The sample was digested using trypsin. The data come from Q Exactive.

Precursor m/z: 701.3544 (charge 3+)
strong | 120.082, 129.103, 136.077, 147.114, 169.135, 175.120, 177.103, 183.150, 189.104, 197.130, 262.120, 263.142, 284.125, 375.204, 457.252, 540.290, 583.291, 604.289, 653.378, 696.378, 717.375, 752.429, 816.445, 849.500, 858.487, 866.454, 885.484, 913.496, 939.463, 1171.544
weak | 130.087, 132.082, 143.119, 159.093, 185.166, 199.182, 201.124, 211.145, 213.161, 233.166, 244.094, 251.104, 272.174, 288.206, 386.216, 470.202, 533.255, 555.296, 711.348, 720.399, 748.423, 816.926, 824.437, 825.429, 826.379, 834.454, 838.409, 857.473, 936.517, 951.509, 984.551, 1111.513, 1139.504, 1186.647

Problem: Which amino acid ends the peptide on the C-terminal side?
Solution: Arginine (R).

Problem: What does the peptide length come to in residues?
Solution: 18 residues long.

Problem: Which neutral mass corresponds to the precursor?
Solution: Take the m/z, subtract 1.00728, multiply what remains by 3, and you get 2101.041 Da.

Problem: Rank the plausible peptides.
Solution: IPADWIQDYSPVLAM[Oxidation]NPR (prob. 99%)

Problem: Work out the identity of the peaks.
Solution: [(136.077, "imm Y"), (159.093, "imm W"), (175.120, "y1"), (183.150, "a2"), (211.145, "b2"), (272.174, "y2"), (284.125, "PAD internal"), (386.216, "y3"), (457.252, "y8^2+"), (533.255, "y4"), (540.290, "y5-CH4SO"), (555.296, "a5"), (583.291, "b5"), (604.289, "y5"), (653.378, "y6-CH4SO"), (696.378, "b6"), (711.348, "PADWIQ internal"), (717.375, "y6"), (816.445, "y7"), (824.437, "b7"), (849.500, "y8-CH4SO"), (913.496, "y8"), (939.463, "b8"), (1171.544, "b10-H2O")]

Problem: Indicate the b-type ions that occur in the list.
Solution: b2, b5, b6, b7 and b8.